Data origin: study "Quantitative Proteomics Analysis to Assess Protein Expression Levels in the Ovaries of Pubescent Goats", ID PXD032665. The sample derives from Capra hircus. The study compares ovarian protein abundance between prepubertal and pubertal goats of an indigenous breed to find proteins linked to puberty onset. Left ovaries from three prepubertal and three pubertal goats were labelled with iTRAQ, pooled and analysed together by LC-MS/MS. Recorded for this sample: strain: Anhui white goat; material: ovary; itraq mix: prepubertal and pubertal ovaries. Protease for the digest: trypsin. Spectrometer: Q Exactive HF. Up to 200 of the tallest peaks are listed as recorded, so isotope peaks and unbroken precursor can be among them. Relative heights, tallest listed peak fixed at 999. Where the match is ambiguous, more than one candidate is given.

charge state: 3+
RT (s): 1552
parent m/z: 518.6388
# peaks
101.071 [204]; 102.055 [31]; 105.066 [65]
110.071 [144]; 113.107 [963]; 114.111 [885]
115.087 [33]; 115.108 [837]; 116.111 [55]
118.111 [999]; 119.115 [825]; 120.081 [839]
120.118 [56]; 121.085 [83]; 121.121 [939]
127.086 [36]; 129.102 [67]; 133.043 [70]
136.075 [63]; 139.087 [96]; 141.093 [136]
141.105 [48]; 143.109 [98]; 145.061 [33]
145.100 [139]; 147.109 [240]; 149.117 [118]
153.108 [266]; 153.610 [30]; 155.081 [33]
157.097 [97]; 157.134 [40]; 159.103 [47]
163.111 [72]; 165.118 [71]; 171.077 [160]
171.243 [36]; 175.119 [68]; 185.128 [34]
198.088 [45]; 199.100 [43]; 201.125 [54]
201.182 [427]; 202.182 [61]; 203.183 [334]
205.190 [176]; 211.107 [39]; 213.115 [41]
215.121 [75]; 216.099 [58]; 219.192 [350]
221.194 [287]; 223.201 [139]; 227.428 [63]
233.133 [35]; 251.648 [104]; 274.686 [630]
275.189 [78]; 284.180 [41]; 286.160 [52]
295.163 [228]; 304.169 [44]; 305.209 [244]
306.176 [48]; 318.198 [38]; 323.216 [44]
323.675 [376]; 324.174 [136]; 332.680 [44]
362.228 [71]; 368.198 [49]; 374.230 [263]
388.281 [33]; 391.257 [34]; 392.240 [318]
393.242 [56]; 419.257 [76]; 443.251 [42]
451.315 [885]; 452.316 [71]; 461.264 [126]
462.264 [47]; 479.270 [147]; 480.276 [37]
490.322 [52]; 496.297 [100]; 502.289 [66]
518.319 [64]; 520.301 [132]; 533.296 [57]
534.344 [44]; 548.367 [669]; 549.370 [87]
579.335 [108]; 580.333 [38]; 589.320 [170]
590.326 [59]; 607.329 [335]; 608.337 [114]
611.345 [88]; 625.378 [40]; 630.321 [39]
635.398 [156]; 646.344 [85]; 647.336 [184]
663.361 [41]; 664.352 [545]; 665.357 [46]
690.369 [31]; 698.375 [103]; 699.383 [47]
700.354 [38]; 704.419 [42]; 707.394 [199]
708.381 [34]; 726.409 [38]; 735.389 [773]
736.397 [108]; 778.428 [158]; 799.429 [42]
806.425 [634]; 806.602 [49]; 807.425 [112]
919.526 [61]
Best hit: [iTRAQ8plex]-SQSGAALSPK[iTRAQ8plex]
How sure: very strong, 99%
Not ruled out: -
Chemical formula: C53[13C]14H116N18[15N]2O21; Calculated mass: 1552.9034 Da; Precursor error: -5.7 ppm; Matched intensity: 60%; Bond coverage: 9 of 9
Annotated peaks:
- imm(Q), 101.071
- tag reporter, 113.107
- tag reporter, 114.111
- tag reporter, 115.108
- tag reporter, 116.111
- tag reporter, 118.111
- tag reporter, 119.115
- tag reporter, 120.118
- tag reporter, 121.121
- int. SG, 145.061
- int. AL-CO, 157.134
- int. AL, 185.128
- int. QS, 216.099
- y2²⁺, 274.686
- y2²⁺ isotope, 275.189
- tag ion, 305.209
- b1, 392.240
- b1 isotope, 393.242
- y1, 451.315
- y1 isotope, 452.316
- b2-H2O, 502.289
- b2, 520.301
- y2, 548.367
- y2 isotope, 549.370
- a3, 579.335
- a3 isotope, 580.333
- b3-H2O, 589.320
- b3-H2O isotope, 590.326
- b3, 607.329
- b3 isotope, 608.337
- y3, 635.398
- b4-H2O, 646.344
- b4, 664.352
- b4 isotope, 665.357
- a5, 707.394
- b5, 735.389
- b5 isotope, 736.397
- a6, 778.428
- b6, 806.425
- b6 isotope, 807.425